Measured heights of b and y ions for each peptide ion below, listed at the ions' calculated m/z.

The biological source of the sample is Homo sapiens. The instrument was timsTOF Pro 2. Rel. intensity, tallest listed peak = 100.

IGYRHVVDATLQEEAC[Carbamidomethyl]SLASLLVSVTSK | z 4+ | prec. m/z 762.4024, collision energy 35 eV
Mz 335.193 Int 43.6 [y3]
Mz 367.226 Int 100.0 [y7 2+]
Mz 413.240 Int 49.4 [b7 2+]
Mz 434.261 Int 56.4 [y4]
Mz 502.803 Int 66.8 [y10 2+]
Mz 506.272 Int 73.2 [b9 2+]
Mz 521.293 Int 50.6 [y5]
Mz 556.796 Int 74.4 [b10 2+]
Mz 559.345 Int 45.3 [y11 2+]
Mz 613.338 Int 27.3 [b11 2+]
Mz 620.361 Int 61.6 [y6]
Mz 627.336 Int 45.9 [b5]
Mz 677.367 Int 62.8 [b12 2+]
Mz 682.876 Int 46.5 [y13 2+]
Mz 718.395 Int 73.2 [y14 2+]
Mz 733.445 Int 94.2 [y7]
Mz 741.889 Int 51.8 [b13 2+]
Mz 806.410 Int 52.3 [b14 2+]
Mz 825.473 Int 43.6 [b7]
Mz 841.928 Int 43.0 [b15 2+]
Mz 846.529 Int 70.9 [y8]
Mz 911.467 Int 72.7 [y17 2+]
Mz 921.944 Int 47.1 [b16 2+]
Mz 933.562 Int 50.0 [y9]
Mz 940.500 Int 24.4 [b8]
Mz 965.460 Int 51.2 [b17 2+]
Mz 1004.599 Int 86.6 [y10]
Mz 1022.002 Int 61.0 [b18 2+]
Mz 1057.520 Int 68.0 [b19 2+]
Mz 1101.036 Int 50.0 [b20 2+]
Mz 1112.585 Int 28.5 [b10]
Mz 1117.683 Int 22.7 [y11]
Mz 1157.578 Int 45.9 [b21 2+]
Mz 1204.715 Int 34.9 [y12]
Mz 1214.120 Int 77.9 [b22 2+]
Mz 1225.669 Int 26.2 [b11]
Mz 1364.745 Int 5.2 [y13]

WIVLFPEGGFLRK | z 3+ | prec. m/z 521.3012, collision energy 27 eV
Mz 300.171 Int 15.5 [b2]
Mz 303.214 Int 94.8 [y2]
Mz 399.239 Int 34.2 [b3]
Mz 416.298 Int 54.9 [y3]
Mz 452.256 Int 57.0 [y8 2+]
Mz 512.323 Int 100.0 [b4]
Mz 525.790 Int 85.0 [y9 2+]
Mz 582.332 Int 64.7 [y10 2+]
Mz 620.388 Int 33.7 [y5]
Mz 631.866 Int 56.5 [y11 2+]
Mz 659.392 Int 50.2 [b5]
Mz 677.409 Int 48.2 [y6]
Mz 756.444 Int 49.7 [b6]
Mz 806.452 Int 44.6 [y7]
Mz 885.487 Int 13.5 [b7]
Mz 903.505 Int 72.0 [y8]
Mz 1163.657 Int 9.3 [y10]

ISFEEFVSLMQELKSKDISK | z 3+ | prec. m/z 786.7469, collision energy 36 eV
Mz 234.145 Int 42.1 [y2]
Mz 347.229 Int 40.6 [y3]
Mz 348.192 Int 35.3 [b3]
Mz 462.256 Int 43.5 [y4]
Mz 477.234 Int 34.5 [b4]
Mz 606.277 Int 32.0 [b5]
Mz 677.383 Int 27.3 [y6]
Mz 753.345 Int 29.9 [b6]
Mz 753.913 Int 43.9 [y13 2+]
Mz 803.448 Int 30.6 [y14 2+]
Mz 805.478 Int 41.4 [y7]
Mz 852.414 Int 13.3 [b7]
Mz 876.982 Int 100.0 [y15 2+]
Mz 941.503 Int 21.2 [y16 2+]
Mz 1006.024 Int 36.0 [y17 2+]
Mz 1006.506 Int 50.3 [b17 2+]
Mz 1079.559 Int 66.9 [y18 2+]
Mz 1106.564 Int 33.1 [b19 2+]
Mz 1123.075 Int 75.5 [y19 2+]
Mz 1175.663 Int 42.1 [y10]

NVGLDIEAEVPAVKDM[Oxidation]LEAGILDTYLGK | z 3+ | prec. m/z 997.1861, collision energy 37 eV
Mz 480.282 Int 65.5 [y4]
Mz 499.251 Int 67.2 [b5]
Mz 612.335 Int 53.5 [b6]
Mz 696.356 Int 81.1 [y6]
Mz 741.378 Int 49.1 [b7]
Mz 809.440 Int 32.8 [y7]
Mz 922.524 Int 56.1 [y8]
Mz 941.457 Int 45.7 [b9]
Mz 970.488 Int 40.5 [b18 2+]
Mz 975.516 Int 93.9 [y18 2+]
Mz 979.546 Int 37.9 [y9]
Mz 1006.006 Int 90.5 [b19 2+]
Mz 1025.050 Int 46.6 [y19 2+]
Mz 1034.517 Int 77.6 [b20 2+]
Mz 1040.526 Int 49.1 [b10]
Mz 1050.583 Int 41.4 [y10]
Mz 1091.059 Int 92.2 [b21 2+]
Mz 1125.090 Int 56.1 [y21 2+]
Mz 1147.601 Int 75.9 [b22 2+]
Mz 1189.612 Int 53.5 [y22 2+]
Mz 1205.115 Int 82.8 [b23 2+]
Mz 1208.616 Int 52.6 [b12]
Mz 1246.154 Int 73.3 [y23 2+]
Mz 1303.667 Int 58.6 [y24 2+]
Mz 1388.720 Int 70.7 [y26 2+]
Mz 1393.712 Int 100.0 [b26 2+]
Mz 1554.772 Int 54.3 [y14]

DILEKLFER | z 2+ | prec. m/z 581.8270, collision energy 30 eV
Mz 229.118 Int 53.5 [b2]
Mz 451.230 Int 79.2 [y3]
Mz 471.245 Int 61.6 [b4]
Mz 564.314 Int 54.1 [y4]
Mz 692.409 Int 100.0 [y5]
Mz 821.452 Int 34.0 [y6]
Mz 859.492 Int 52.2 [b7]
Mz 934.536 Int 42.1 [y7]

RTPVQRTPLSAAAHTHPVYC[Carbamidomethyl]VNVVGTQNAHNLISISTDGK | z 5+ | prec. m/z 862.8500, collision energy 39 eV
Mz 319.161 Int 84.0 [y3]
Mz 420.246 Int 71.2 [b7 2+]
Mz 454.277 Int 72.0 [b4]
Mz 507.241 Int 43.2 [y5]
Mz 525.314 Int 84.8 [b9 2+]
Mz 707.357 Int 66.4 [y7]
Mz 794.439 Int 41.6 [b15 2+]
Mz 820.441 Int 100.0 [y8]
Mz 862.969 Int 92.8 [b16 2+]
Mz 933.525 Int 84.8 [y9]
Mz 936.537 Int 70.4 [b8]
Mz 984.511 Int 85.6 [y19 2+]
Mz 1034.045 Int 62.4 [y20 2+]
Mz 1047.568 Int 84.0 [y10]
Mz 1184.627 Int 58.4 [y11]
Mz 1195.592 Int 86.4 [y22 2+]
Mz 1293.653 Int 44.0 [y24 2+]
Mz 1362.182 Int 40.0 [y25 2+]
Mz 1369.707 Int 71.2 [y13]

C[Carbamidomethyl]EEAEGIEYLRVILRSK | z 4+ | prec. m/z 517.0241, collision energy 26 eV
Mz 290.081 Int 20.6 [b2]
Mz 390.246 Int 47.7 [y3]
Mz 419.123 Int 34.4 [b3]
Mz 490.160 Int 79.8 [b4]
Mz 492.837 Int 56.0 [y8 2+]
Mz 503.330 Int 45.9 [y4]
Mz 574.369 Int 76.1 [y9 2+]
Mz 619.203 Int 100.0 [b5]
Mz 638.890 Int 45.4 [y10 2+]
Mz 675.803 Int 40.4 [b11 2+]
Mz 676.224 Int 65.1 [b6]
Mz 695.432 Int 45.4 [y11 2+]
Mz 715.482 Int 25.2 [y6]
Mz 723.943 Int 35.3 [y12 2+]
Mz 788.464 Int 13.3 [y13 2+]
Mz 789.308 Int 23.4 [b7]